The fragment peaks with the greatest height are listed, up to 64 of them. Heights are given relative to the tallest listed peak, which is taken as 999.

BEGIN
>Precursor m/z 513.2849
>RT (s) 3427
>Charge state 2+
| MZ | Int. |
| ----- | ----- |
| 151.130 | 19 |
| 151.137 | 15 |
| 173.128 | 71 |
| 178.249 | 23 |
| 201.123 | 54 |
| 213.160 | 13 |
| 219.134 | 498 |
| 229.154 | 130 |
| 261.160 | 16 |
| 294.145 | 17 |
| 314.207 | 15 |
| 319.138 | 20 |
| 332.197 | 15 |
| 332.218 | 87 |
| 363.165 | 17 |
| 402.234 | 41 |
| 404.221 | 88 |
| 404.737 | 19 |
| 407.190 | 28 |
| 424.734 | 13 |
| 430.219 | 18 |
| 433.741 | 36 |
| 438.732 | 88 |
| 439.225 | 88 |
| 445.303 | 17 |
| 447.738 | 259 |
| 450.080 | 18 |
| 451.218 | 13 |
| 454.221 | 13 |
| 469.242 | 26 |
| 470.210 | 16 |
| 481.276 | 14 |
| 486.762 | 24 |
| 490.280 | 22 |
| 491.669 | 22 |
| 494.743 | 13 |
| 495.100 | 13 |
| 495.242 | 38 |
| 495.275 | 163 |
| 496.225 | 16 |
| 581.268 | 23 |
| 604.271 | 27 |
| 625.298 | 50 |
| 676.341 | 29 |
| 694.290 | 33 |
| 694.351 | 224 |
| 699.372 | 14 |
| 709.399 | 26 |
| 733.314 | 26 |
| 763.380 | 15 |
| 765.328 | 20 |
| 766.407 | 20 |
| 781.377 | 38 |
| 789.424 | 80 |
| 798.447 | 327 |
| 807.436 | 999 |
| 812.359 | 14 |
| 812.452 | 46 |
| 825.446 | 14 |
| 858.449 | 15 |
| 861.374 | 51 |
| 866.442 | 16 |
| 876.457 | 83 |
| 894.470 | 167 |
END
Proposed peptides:
1. EHISNIISL: 99%
Matched intensity: 63%
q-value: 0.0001
Protein: NFX1-type zinc finger-containing protein 1 (ZNFX1, Q9P2E3)
Protein positions: 242-250
Protein's organism: Homo sapiens
Precursor neutral mass: 1024.555 Da
Order not fixed by the main ion series: E1-N5
Explained peaks: 807.44 (b7), 219.13 (y2), 447.74 (b8++), 694.35 (b6), 894.47 (b8), 439.23 (b8-NH3++), 404.22 (b7++), 438.73 (b8-H2O++), 332.22 (y3), 876.46 (b8-H2O), 789.42 (b7-H2O), 201.12 (y2-H2O), 676.34 (b6-H2O), 581.27 (b5), 445.30 (y4), 314.21 (y3-H2O)

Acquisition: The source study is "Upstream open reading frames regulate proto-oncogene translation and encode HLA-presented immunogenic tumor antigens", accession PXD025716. Sample from Homo sapiens. Undigested sample; no protease applied. Precursor fragmentation: CID.